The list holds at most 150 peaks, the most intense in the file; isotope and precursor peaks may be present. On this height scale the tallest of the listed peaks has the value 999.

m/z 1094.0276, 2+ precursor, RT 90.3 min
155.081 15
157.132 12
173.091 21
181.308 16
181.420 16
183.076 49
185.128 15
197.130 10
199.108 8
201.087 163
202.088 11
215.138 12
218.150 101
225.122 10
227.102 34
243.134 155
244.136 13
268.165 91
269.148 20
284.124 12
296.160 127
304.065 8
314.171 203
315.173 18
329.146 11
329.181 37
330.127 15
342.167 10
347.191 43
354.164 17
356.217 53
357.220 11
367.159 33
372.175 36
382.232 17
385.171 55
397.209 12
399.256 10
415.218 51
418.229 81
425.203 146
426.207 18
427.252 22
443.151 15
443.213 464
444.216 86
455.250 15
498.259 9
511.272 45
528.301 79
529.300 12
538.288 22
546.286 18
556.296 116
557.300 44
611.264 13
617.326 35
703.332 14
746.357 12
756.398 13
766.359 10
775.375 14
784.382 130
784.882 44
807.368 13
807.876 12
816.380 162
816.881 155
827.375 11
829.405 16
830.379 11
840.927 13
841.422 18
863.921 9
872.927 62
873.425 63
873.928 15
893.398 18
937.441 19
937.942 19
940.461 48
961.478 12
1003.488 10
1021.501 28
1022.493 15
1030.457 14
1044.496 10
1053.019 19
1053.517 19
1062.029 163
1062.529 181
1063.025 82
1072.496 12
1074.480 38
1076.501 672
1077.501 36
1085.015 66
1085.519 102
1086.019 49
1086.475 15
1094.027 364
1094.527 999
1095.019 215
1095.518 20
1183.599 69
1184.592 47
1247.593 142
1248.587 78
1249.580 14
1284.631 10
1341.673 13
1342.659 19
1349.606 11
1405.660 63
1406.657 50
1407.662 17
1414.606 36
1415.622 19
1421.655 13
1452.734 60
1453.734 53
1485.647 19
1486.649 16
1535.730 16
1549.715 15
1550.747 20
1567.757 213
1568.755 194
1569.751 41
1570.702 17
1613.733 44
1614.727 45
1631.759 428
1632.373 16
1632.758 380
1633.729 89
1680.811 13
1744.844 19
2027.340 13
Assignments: none
Peptide call: no confident match

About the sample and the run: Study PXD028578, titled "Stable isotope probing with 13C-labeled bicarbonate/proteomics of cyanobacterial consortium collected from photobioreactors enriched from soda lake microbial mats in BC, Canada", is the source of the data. Experimental condition: organism: cyanobacterial consortium (Candidatus Phormidium alkaliphilum with heterotrophic bacteria); material: cell pellet; treatment: 13C-bicarbonate (2% 13C); setting: stirred photobioreactor, 16:8 h light:dark. Peptides were produced with trypsin as the protease. For these measurements the instrument was Q Exactive and fragmentation was done by HCD.